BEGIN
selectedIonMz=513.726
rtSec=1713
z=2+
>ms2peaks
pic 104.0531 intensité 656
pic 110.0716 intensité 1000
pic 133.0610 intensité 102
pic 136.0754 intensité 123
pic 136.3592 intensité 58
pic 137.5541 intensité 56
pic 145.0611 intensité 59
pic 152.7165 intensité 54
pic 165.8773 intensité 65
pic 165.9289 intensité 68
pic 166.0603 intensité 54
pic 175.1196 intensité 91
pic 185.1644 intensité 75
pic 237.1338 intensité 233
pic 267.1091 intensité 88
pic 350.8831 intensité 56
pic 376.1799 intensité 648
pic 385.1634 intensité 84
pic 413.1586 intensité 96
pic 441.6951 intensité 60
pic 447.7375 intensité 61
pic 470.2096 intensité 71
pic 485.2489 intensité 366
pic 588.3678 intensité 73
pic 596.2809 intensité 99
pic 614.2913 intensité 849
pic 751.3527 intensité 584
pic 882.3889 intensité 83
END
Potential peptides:
  SGMHEFYR (99%)
Molecular formula: C45H63N13O13S
Calculated mass: 1025.4389 Da
Matched intensity: 84%
Bond coverage: 6 of 7
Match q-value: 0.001
Observed mass: 1025.437 Da
Peptide ends: one end was not made by the enzyme
Residues the ladder does not order: F6-Y7
Peak labels: 104.0531 (imm M); 110.0716 (imm H); 136.0754 (imm Y); 145.0611 (b2); 175.1196 (y1); 267.1091 (HE internal); 376.1799 (y5 2+); 385.1634 (a4); 413.1586 (b4); 441.6951 (y6 2+); 470.2096 (y7 2+); 485.2489 (y3); 596.2809 (y4-H2O); 614.2913 (y4); 751.3527 (y5); 882.3889 (y6)

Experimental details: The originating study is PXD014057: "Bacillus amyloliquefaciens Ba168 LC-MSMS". Sample source (organism): Bacillus amyloliquefaciens. Conditions of this sample: strain: Ba168 (CGMCC 6462); material: culture supernatant proteins; medium: inorganic nitrogen medium (glucose, ammonium sulfate); time: 72 h; extract: ammonium sulfate precipitate, tryptic digest. Protease: trypsin. MS/MS acquired on Q Exactive.